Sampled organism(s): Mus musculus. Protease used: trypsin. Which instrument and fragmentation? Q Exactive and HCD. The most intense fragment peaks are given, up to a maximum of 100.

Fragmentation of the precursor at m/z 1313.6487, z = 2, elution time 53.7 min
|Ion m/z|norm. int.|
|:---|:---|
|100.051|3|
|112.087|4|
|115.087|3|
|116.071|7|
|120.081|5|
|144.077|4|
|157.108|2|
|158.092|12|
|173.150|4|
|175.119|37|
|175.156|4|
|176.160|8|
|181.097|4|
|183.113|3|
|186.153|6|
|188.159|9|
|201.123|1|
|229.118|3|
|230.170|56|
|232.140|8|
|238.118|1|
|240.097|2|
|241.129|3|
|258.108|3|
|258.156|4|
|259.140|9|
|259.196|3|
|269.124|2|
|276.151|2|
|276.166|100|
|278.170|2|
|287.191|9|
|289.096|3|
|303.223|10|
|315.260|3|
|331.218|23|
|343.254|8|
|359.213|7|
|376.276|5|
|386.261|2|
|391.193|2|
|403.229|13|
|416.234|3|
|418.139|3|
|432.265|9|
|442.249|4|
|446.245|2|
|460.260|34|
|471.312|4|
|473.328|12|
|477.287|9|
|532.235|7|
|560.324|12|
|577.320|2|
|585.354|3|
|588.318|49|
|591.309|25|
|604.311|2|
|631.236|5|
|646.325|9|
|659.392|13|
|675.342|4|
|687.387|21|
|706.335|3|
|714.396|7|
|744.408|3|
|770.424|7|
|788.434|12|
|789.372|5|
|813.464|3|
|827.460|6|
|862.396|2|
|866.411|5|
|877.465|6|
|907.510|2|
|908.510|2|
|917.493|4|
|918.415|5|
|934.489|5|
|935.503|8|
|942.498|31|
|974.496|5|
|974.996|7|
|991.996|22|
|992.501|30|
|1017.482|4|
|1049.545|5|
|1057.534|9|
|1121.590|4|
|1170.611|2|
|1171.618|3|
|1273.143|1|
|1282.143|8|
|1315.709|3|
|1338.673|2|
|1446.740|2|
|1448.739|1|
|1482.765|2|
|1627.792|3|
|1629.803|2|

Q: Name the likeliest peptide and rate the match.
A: (tmt)-TEQVTFGGPTAQVVEM(ox)DLSDTR (99%)

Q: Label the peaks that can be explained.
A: 112.09: immonium R-NH3 | 120.08: immonium F | 157.11: y1-H2O | 158.09: y1-NH3 | 175.12: y1 | 183.11: internal VT-H2O | 201.12: internal VT | 229.12: internal VE | 230.17: cleaved tag | 240.10: internal EQ-H2O | 258.11: internal EQ | 258.16: y2-H2O | 259.14: y2-NH3 | 276.17: y2 | 303.22: a1 | 331.22: b1 | 391.19: y3 | 432.27: a2 | 442.25: b2-H2O | 460.26: b2 | 560.32: a3 | 588.32: b3 | 591.31: y5 | 659.39: a4 | 687.39: b4 | 706.34: y6 | 770.42: b5-H2O | 788.43: b5 | 789.37: y14 2+ | 907.51: a6 | 908.51: a6 M+1 | 917.49: b6-H2O | 918.42: y8-CH4SO | 935.50: b6 | 1017.48: y9-CH4SO | 1049.55: b8 | 1446.74: b12 | 1627.79: y16-CH4SO

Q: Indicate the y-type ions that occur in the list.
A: y1, y2, y3, y5, y6 and y14.

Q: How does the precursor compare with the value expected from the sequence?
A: Theory gives m/z 1313.6470; the error is then +1.3 ppm.